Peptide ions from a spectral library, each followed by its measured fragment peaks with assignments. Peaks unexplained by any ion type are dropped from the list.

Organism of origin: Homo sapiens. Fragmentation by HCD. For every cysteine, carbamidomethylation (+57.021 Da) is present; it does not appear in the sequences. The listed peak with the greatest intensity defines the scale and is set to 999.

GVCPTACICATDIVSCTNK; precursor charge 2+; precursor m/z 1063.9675
(317.1265,579) b3+
(359.1388,153) CPT internal
(586.2631,187) b6+
(609.2643,544) y5+
(708.3341,286) y6+
(905.9094,999) y16++
(985.9274,630) y17++
(1037.4897,190) y9+
(1108.5269,284) y10+
(1268.5609,864) y11+
(1381.6456,520) y12+
(1612.7112,284) y14+
(1810.8225,632) y16+
How sure: very high